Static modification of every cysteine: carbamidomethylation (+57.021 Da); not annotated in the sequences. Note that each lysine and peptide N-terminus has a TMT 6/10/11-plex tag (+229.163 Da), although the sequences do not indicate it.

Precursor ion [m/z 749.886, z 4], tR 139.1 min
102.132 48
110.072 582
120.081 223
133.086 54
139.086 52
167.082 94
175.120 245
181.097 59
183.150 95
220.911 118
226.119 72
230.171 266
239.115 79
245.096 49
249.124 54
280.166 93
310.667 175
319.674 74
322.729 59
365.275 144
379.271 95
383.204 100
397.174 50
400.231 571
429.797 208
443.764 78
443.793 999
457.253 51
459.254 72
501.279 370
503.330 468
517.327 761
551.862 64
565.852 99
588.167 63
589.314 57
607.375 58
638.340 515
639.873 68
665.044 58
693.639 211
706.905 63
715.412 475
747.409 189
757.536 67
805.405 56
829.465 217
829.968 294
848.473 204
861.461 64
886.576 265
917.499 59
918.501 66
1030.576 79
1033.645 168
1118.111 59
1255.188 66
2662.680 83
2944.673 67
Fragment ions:
* 175.120 = y1
* 400.231 = y3
* 501.279 = y4
* 638.340 = y5
* 319.674 = y5(2+)
* 848.473 = y7
* 322.729 = b2(2+)
* 757.536 = b3
* 379.271 = b3(2+)
* 886.576 = b4
* 443.793 = b4(2+)
* 1033.645 = b5
* 517.327 = b5(2+)
* 565.852 = b6(2+)
* 747.409 = b9(2+)
* 861.461 = b11(2+)
* 383.204 = y3-NH3
* 310.667 = y5-H2O(2+)
* 917.499 = y8-H3PO4
* 459.254 = y8-H3PO4(2+)
* 1030.576 = y9-H3PO4
* 589.314 = y10-H3PO4(2+)
* 226.119 = int(PQ)
* 239.115 = int(HT)
* 245.096 = int(PM(ox))
* 110.072 = H immonium
* 120.081 = F immonium
* 230.171 = tag ion
* 918.501 = y8-H3PO4 13C
Matches:
  KGLEFPM(ox)TDLDM(ox)LS(ph)PIHTPQR 0.99
Mods: oxidation on M7, oxidation on M12 and phosphorylation on S14 | Monoisotopic mass: 2995.4954 Da | Explained intensity: 65% | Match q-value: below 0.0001 | Precursor neutral mass: 2995.515 Da

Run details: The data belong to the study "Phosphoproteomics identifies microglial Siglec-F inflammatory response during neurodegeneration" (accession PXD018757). Taxon: Mus musculus. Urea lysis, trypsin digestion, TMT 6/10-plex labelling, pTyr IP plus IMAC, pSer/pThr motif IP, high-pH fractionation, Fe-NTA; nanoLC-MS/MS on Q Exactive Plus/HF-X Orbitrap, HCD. Conditions of this sample: method: TMT labelled, phosphopeptide enrichment, LC-MS/MS. The protease here was trypsin. Note that fragmentation was by HCD.